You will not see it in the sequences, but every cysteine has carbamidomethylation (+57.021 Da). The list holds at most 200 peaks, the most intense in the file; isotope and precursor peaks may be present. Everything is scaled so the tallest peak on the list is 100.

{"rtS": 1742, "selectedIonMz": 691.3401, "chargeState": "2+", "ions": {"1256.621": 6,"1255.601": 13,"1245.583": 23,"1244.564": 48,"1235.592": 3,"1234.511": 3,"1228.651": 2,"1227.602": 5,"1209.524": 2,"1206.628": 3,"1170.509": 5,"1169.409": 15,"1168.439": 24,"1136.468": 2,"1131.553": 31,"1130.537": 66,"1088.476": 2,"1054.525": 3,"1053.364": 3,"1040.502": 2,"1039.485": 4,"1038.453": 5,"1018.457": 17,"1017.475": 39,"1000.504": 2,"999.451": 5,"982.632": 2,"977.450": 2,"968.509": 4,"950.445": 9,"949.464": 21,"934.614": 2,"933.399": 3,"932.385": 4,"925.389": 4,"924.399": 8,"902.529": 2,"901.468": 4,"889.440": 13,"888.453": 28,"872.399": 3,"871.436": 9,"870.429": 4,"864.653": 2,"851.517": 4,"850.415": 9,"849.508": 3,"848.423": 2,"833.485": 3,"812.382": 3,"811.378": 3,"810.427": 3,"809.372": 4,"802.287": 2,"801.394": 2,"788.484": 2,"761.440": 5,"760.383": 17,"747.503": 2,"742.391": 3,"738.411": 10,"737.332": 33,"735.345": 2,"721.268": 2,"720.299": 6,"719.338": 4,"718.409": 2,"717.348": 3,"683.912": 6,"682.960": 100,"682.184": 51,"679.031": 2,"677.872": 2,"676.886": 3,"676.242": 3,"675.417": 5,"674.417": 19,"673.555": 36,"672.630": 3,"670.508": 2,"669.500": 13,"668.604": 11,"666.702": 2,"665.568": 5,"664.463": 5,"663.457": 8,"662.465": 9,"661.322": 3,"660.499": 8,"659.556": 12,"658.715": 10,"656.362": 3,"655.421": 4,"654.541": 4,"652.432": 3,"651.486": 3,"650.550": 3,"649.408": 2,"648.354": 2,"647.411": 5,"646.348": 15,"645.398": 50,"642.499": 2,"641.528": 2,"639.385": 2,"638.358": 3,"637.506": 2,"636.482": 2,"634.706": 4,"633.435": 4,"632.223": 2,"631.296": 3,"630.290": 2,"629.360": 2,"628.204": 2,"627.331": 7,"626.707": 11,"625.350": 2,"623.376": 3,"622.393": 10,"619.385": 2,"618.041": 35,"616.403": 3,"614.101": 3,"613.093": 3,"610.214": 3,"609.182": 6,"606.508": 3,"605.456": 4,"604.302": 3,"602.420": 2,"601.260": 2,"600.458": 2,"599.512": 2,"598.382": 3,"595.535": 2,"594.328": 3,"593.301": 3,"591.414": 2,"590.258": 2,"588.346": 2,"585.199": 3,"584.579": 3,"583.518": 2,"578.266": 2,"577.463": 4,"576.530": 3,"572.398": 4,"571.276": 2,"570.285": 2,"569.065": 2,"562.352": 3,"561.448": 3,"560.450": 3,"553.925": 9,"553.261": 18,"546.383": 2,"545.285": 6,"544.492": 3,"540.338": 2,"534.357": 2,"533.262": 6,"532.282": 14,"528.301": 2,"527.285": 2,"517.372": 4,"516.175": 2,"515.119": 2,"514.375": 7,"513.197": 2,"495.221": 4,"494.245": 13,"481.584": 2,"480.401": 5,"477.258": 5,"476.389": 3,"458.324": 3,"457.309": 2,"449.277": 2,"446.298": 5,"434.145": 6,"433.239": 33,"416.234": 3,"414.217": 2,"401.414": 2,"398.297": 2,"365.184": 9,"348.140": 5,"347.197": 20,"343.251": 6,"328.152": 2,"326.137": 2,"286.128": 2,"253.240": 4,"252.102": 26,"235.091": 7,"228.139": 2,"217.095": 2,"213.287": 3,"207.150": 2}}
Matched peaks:
235.091: b2-NH3
252.102: b2
365.184: b3
494.245: b4
532.282: y4
604.302: b5-H2O
627.331: y5-H2O
719.338: b6-H2O
720.299: b6-NH3
737.332: b6
742.391: y6-H2O
760.383: y6
850.415: b7
870.429: y7-H2O
871.436: y7-NH3
888.453: y7
949.464: b8
999.451: y8-H2O
1017.475: y8
1130.537: y9
1131.553: y9+i
1227.602: y10-NH3
1244.564: y10
1245.583: y10+i
Interpretation: HNLEQDLVREE - 99%
Molecular formula: C57H92N18O22
Theoretical neutral mass: 1380.6634 Da
Error: +1.7 ppm
Cleavages seen: 8 of 10
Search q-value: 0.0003
Observed mass: 1380.666 Da
Cleavage: one end was not made by the enzyme
Residues the ladder does not order: R9-E11

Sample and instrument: Sample details: run type: standard; material: synthetic tryptic peptide pool. Measured on Orbitrap Fusion ETD (CID). These are synthetic peptides, not a digest.